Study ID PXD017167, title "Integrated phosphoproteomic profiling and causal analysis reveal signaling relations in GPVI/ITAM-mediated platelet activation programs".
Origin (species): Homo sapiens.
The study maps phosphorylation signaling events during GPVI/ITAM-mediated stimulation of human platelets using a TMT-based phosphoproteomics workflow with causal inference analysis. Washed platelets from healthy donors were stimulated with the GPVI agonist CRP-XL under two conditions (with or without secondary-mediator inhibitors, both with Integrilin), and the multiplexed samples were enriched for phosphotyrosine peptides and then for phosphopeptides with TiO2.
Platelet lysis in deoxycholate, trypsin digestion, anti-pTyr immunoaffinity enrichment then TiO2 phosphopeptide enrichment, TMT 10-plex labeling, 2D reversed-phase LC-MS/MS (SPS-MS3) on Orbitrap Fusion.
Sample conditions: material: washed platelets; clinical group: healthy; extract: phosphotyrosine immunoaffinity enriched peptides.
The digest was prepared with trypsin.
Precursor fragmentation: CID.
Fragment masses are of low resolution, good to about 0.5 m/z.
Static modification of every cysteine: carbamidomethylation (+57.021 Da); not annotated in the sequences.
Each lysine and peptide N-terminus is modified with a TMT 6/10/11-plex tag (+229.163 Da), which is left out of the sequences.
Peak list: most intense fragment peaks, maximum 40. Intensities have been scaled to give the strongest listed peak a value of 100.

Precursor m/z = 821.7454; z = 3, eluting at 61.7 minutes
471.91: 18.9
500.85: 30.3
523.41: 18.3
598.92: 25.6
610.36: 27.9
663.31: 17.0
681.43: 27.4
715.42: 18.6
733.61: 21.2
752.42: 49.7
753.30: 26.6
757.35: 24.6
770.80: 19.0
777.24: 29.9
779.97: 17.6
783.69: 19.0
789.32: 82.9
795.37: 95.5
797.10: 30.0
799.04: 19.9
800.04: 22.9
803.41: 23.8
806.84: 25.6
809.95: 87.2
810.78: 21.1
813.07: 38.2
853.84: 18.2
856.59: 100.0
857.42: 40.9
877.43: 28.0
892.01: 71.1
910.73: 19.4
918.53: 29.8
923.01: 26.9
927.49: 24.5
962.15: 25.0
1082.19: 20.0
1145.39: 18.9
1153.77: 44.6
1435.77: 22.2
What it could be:
  EERLPSSPVY[Phospho]EDAASFK: 0.95
Elemental formula: C101[13C]8H170N23[15N]2O37P; Explained intensity: 39%; Bonds covered: 8 of 16; Protein: Src substrate cortactin (CTTN, Q14247); Residues: 412-428
Ions assigned: 523.41 y2; 610.36 y3; 663.31 y4-H2O; 681.43 y4; 752.42 y5; 753.30 y5 M+1; 757.35 b4; 799.04 b11^2; 853.84 y13^2; 856.59 b12^2; 892.01 b13^2; 910.73 y14^2; 918.53 b14-H2O^2; 927.49 b14^2; 962.15 b15-H2O^2; 1435.77 y10